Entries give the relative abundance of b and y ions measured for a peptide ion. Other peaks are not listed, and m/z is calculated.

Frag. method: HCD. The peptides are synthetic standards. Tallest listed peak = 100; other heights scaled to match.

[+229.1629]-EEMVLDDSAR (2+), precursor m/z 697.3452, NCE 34
175.119|40 = y1;246.156|5 = y2;333.188|100 = y3;359.213|22 = b1;448.215|70 = y4;488.255|23 = b2;
518.242|3 = y9++;563.242|5 = y5;619.296|23 = b3;676.326|15 = y6;718.364|41 = b4;775.394|6 = y7;
831.448|15 = b5;906.435|12 = y8;946.475|39 = b6;1035.478|10 = y9;1061.502|38 = b7;1148.534|7 = b8;
1219.571|7 = b9

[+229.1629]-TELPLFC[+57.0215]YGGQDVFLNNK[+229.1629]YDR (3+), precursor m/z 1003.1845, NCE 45
175.119|33 = y1;290.146|2 = y2;331.218|27 = b1;453.209|3 = y3;460.260|100 = b2;573.345|74 = b3;
649.856|1 = y8++;670.397|19 = b4;699.391|3 = y9++;783.481|35 = b5;810.467|2 = y4;924.510|3 = y5;
930.550|13 = b6;1090.580|3 = b7;1151.637|4 = y7;1298.705|4 = y8;1397.774|4 = y9;1754.902|1 = y13

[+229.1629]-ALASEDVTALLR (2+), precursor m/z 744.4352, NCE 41
175.119|100 = y1;288.203|13 = y2;301.207|97 = b1;401.287|10 = y3;414.291|51 = b2;458.759|1 = y8++;
472.324|11 = y4;485.328|41 = b3;572.361|19 = b4;573.372|14 = y5;672.440|77 = y6;701.403|22 = b5;
787.467|14 = y7;816.430|96 = b6;915.498|20 = b7;916.510|13 = y8;1003.542|13 = y9;1016.546|15 = b8;
1074.579|18 = y10;1087.583|11 = b9;1187.663|14 = y11;1200.667|3 = b10

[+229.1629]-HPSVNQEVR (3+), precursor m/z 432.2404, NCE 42
175.119|55 = y1;184.118|8 = b1++;232.645|2 = b2++;274.187|32 = y2;276.161|12 = b3++;367.229|100 = b1;
403.230|5 = y3;464.282|2 = b2;531.289|8 = y4;551.314|8 = b3;645.331|17 = y5;650.382|1 = b4;
744.400|8 = y6;831.432|10 = y7

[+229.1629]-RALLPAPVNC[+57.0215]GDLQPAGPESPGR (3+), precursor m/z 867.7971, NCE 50
175.119|87 = y1;193.639|28 = b1++;229.158|17 = b2++;232.140|4 = y2;285.700|42 = b3++;329.193|80 = y3;
342.242|58 = b4++;386.271|74 = b1;390.768|93 = b5++;416.225|100 = y4;426.287|64 = b6++;457.308|48 = b2;
474.813|33 = b7++;524.347|13 = b8++;545.268|12 = y5;570.393|72 = b3;581.369|9 = b9++;642.321|22 = y6;
683.477|97 = b4;699.342|46 = y7;747.408|7 = b12++;770.379|41 = y8;780.529|29 = b5;851.566|91 = b6;
867.432|93 = y9;995.490|4 = y10;1047.688|6 = b8;1108.575|14 = y11;1161.731|9 = b9;1493.810|14 = b12

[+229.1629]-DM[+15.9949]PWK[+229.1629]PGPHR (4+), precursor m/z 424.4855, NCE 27
175.119|10 = y1;205.119|3 = y3++;233.630|1 = y4++;282.156|53 = y5++;312.178|1 = y2;345.197|17 = b1;
401.903|2 = y8+++;409.231|14 = y3;460.785|73 = y6++;466.252|17 = y4;492.233|51 = b2;553.825|7 = y7++;
563.305|100 = y5;566.815|40 = b5++;589.285|1 = b3;602.351|8 = y8++

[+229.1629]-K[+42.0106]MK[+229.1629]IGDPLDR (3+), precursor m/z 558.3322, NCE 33
175.119|17 = y1;400.276|2 = b1;444.791|3 = b3++;500.283|51 = y4;529.843|1 = b5++;587.357|100 = b6++;
637.360|1 = y9++;692.425|2 = b8++;749.939|10 = b9++

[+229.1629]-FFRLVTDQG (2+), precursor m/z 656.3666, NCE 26
204.098|2 = y2;377.239|2 = b1;420.173|1 = y4;446.784|3 = b5++;497.308|2 = b6++;554.821|100 = b7++;
618.851|13 = b8++;680.408|1 = b3;892.561|2 = b5;935.495|3 = y8;993.608|1 = b6;1108.635|1 = b7

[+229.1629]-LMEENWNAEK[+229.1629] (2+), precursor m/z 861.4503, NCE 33
343.254|100 = b1;376.276|96 = y1;474.295|47 = b2;505.318|42 = y2;576.355|44 = y3;603.337|52 = b3;
690.398|49 = y4;732.380|46 = b4;846.423|60 = b5;876.478|31 = y5;990.521|31 = y6;1032.502|22 = b6;
1119.563|21 = y7;1146.545|23 = b7;1217.582|16 = b8;1248.606|16 = y8;1346.625|17 = b9;1379.646|26 = y9

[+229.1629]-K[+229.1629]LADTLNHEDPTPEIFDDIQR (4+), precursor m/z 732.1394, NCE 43
175.119|44 = y1;294.218|7 = b1++;303.178|7 = y2;350.760|6 = b2++;386.278|6 = b3++;416.262|41 = y3;
443.792|63 = b4++;451.275|10 = b8+++;494.316|47 = b5++;531.289|35 = y4;532.631|28 = b10+++;550.858|42 = b6++;
587.428|12 = b1;607.879|100 = b7++;646.315|11 = y5;676.409|7 = b8++;740.930|5 = b9++;793.384|22 = y6;
798.443|12 = b10++;886.576|15 = b4;906.468|19 = y7;987.624|7 = b5;1035.510|11 = y8;1100.708|3 = b6;
1132.563|37 = y9;1214.751|10 = b7;1330.664|11 = y11

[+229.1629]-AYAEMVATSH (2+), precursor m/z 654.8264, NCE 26
156.077|100 = y1;243.109|57 = y2;301.207|5 = b1;344.156|28 = y3;415.194|20 = y4;464.271|3 = b2;
514.262|4 = y5;535.308|3 = b3;645.302|5 = y6;664.350|17 = b4;795.391|25 = b5;845.382|1 = y8;
894.459|23 = b6;965.496|24 = b7;1008.445|1 = y9;1066.544|20 = b8;1153.576|12 = b9

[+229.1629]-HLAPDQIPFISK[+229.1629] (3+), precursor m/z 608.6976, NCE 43
240.660|5 = b2++;276.179|8 = b3++;324.705|1 = b4++;367.229|69 = b1;376.276|26 = y1;382.219|7 = b5++;
410.760|1 = y5++;446.248|5 = b6++;463.308|76 = y2;480.313|63 = b2;551.350|100 = b3;576.392|44 = y3;
723.460|17 = y4;763.430|27 = b5;820.513|26 = y5;891.489|13 = b6;1004.573|1 = b7